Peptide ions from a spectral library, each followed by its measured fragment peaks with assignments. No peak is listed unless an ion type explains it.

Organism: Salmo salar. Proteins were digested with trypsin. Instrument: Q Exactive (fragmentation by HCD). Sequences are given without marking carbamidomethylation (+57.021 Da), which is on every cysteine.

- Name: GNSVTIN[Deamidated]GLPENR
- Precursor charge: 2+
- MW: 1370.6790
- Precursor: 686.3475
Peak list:
1. (155.046, 8%) <b2-NH3>
2. (159.113, 21%) <internal-SV-CO>
3. (172.071, 41%) <b2>
4. (173.128, 8%) <internal-VT-CO>
5. (175.118, 33%) <y1>
6. (187.108, 9%) <internal-SV>
7. (187.144, 24%) <internal-TI-CO>
8. (201.123, 10%) <internal-VT>
9. (215.139, 26%) <internal-TI>
10. (227.103, 11%) <internal-PE>
11. (241.093, 85%) <b3-H2O>
12. (242.076, 8%) <b3-NH3>
13. (259.103, 33%) <b3>
14. (288.155, 11%) <internal-SVT>
15. (289.163, 31%) <y2>
16. (330.174, 9%) <a4>
17. (340.163, 18%) <b4-H2O>
18. (358.172, 10%) <b4>
19. (441.208, 8%) <b5-H2O>
20. (498.225, 9%) <y4-NH3>
21. (515.257, 60%) <y4>
22. (548.295, 9%) <y10-H2O++>
23. (628.342, 11%) <y5>
24. (783.364, 10%) <y7-NH3>
25. (800.388, 100%) <y7>
26. (913.470, 41%) <y8>
27. (1014.529, 60%) <y9>
Assignment confidence: 0.90